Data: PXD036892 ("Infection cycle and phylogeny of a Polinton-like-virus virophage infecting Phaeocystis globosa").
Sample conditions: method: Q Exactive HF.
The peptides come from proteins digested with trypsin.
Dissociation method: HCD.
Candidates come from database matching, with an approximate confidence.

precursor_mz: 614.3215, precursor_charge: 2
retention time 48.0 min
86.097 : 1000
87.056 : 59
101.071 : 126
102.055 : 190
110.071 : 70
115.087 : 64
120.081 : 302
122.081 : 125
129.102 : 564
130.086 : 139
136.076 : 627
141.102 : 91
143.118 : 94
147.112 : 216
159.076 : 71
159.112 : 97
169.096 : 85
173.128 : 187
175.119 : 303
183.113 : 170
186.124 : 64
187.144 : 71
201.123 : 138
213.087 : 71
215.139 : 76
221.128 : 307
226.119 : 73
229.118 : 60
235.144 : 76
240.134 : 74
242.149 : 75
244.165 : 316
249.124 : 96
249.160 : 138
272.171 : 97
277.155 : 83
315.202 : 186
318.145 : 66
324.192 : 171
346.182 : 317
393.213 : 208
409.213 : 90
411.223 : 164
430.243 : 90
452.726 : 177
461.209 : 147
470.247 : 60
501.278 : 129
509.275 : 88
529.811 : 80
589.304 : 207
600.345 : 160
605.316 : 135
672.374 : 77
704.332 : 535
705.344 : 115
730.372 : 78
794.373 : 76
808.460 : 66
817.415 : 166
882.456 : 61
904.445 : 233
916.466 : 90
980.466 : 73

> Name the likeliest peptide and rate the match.
[-17.0265]-QVLSIDKDGNR (near certain, 99%)

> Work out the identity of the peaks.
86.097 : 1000 [immonium L/I]
87.056 : 59 [immonium N]
101.071 : 126 [immonium Q]
102.055 : 190 [?]
110.071 : 70 [?]
115.087 : 64 [?]
120.081 : 302 [?]
122.081 : 125 [?]
129.102 : 564 [?]
130.086 : 139 [?]
136.076 : 627 [?]
141.102 : 91 [?]
143.118 : 94 [?]
147.112 : 216 [?]
159.076 : 71 [?]
159.112 : 97 [?]
169.096 : 85 [?]
173.128 : 187 [int(LS-CO)]
175.119 : 303 [y1]
183.113 : 170 [a2]
186.124 : 64 [?]
187.144 : 71 [?]
201.123 : 138 [int(LS)]
213.087 : 71 [?]
215.139 : 76 [?]
221.128 : 307 [?]
226.119 : 73 [?]
229.118 : 60 [int(ID)]
235.144 : 76 [?]
240.134 : 74 [?]
242.149 : 75 [?]
244.165 : 316 [?]
249.124 : 96 [?]
249.160 : 138 [?]
272.171 : 97 [?]
277.155 : 83 [?]
315.202 : 186 [?]
318.145 : 66 [?]
324.192 : 171 [b3]
346.182 : 317 [y3]
393.213 : 208 [b4-H2O]
409.213 : 90 [y7^2+]
411.223 : 164 [b4]
430.243 : 90 [?]
452.726 : 177 [y8^2+]
461.209 : 147 [y4]
470.247 : 60 [b9^2+]
501.278 : 129 [?]
509.275 : 88 [?]
529.811 : 80 [?]
589.304 : 207 [y5]
600.345 : 160 [?]
605.316 : 135 [precursor-H2O^2+]
672.374 : 77 [?]
704.332 : 535 [y6]
705.344 : 115 [?]
730.372 : 78 [?]
794.373 : 76 [?]
808.460 : 66 [?]
817.415 : 166 [y7]
882.456 : 61 [b8]
904.445 : 233 [y8]
916.466 : 90 [?]
980.466 : 73 [?]

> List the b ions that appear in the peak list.
b3, b4, b8 and b9.

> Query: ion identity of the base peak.
m/z 86.097 is assigned as immonium L/I, that is, the immonium ion of leucine or isoleucine.

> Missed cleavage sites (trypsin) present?
1, C-terminal to K7.

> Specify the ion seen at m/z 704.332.
The peak at m/z 704.332 is y6: the last 6 residues (DKDGNR), charge 1+.